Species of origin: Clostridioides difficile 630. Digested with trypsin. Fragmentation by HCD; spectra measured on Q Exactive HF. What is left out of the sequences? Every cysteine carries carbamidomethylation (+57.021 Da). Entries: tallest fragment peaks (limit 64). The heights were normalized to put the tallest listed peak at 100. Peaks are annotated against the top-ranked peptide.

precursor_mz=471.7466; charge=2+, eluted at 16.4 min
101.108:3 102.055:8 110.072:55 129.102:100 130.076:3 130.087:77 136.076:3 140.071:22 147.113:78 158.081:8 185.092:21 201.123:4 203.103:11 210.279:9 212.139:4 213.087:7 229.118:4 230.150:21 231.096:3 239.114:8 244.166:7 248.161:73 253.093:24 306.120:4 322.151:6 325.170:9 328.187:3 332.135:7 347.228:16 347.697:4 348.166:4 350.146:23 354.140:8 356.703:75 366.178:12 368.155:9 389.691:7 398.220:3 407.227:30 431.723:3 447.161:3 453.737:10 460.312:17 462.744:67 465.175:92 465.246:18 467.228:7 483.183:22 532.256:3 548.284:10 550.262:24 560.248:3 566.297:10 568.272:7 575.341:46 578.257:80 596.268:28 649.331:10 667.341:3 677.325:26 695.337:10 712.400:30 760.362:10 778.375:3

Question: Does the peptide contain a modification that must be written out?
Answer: No modifications to list.

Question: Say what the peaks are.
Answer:
y1 +K: 147.113
y2 +T: 248.161
y3 +V: 347.228
y4 +L: 460.312
y5 +D: 575.341
y6 +H: 712.400
y6^2+: 356.703
y7^2+ +T: 407.227
b2 +ET: 231.096
b3 +H: 368.155
b4 +D: 483.183
b5 +L: 596.268
b6 +V: 695.337
y1-H2O: 129.102
y1-NH3: 130.087
y2-H2O: 230.150
y6-H2O^2+: 347.697
y7-H2O^2+: 398.220
b2-H2O: 213.087
b3-H2O: 350.146
b4-H2O: 465.175
b5-H2O: 578.257
b6-H2O: 677.325
b7-H2O: 778.375
b7-H2O^2+: 389.691
a1: 102.055
a2: 203.103
a5: 568.272
a6: 667.341
prec-H2O^2+: 462.744
VT internal: 201.123
DL internal: 229.118
TH internal: 239.114
HD internal: 253.093
DLV internal: 328.187
THD internal: 354.140
HDL internal: 366.178
HDLV internal: 465.246
THDL internal: 467.228
imm K: 101.108
imm H: 110.072

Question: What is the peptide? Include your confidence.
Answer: ETHDLVTK
Confidence: 99%
Not ruled out: none

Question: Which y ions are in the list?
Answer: y1, y2, y3, y4, y5, y6 and y7.